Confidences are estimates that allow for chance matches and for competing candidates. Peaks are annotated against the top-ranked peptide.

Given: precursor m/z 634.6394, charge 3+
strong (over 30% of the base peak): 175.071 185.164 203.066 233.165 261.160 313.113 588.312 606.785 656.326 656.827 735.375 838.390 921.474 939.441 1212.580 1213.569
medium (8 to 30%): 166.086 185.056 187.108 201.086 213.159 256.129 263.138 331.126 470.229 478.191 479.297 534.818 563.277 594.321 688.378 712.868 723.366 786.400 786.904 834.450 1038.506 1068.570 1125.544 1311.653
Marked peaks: {"y4": 479.297, "y5": 594.321, "y6": 723.366, "y7": 838.390, "y8": 939.441, "y8^2+": 470.229, "y9": 1038.506, "y10": 1125.544, "y10^2+": 563.277, "y11": 1212.580, "y11^2+": 606.785, "y12": 1311.653, "y12^2+": 656.326, "y13^2+": 712.868, "y14^2+": 786.400, "b2": 203.066, "b3": 331.126, "b4": 478.191, "b2-H2O": 185.056, "b3-H2O": 313.113, "a2": 175.071, "LV-CO internal": 185.164, "VS internal": 187.108, "LV internal": 213.159, "FL-CO internal": 233.165, "FL internal": 261.160, "y12^2+ isotope": 656.827, "y14^2+ isotope": 786.904}
Proposed peptides:
* DSQFLVSSVTDEDFGKK	confident, 99%
Mods: none; Molecular formula: C83H128N20O31; Monoisotopic mass: 1900.9054 Da; Error: -4.8 ppm; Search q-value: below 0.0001; Order not shown by the fragments: D1-S2, F14-K17

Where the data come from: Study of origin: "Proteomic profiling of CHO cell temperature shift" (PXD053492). The origin of the sample is Cricetulus griseus. The study asks how lowering culture temperature changes the proteome of a monoclonal antibody-producing CHO-K1 cell line. Shake-flask cultures were grown at 37 °C, and after 48 h some flasks were shifted to 31 °C while the others stayed at 37 °C. Cells were sampled for label-free LC-MS/MS proteomics. Cells were lysed in RIPA buffer with sonication, then digested with trypsin by semi-automated SP3. Peptides were separated by nano C18 reversed-phase LC with a 150 min gradient and analysed by Orbitrap DDA (top 20 HCD) in positive mode. Experimental condition: strain: CHO-K1 (monoclonal antibody producing); material: cells; medium: SFM-II; treatment: temperature shift to 31 °C. Proteins were proteolysed with trypsin. Fragment spectra were generated by HCD and measured on Orbitrap Eclipse.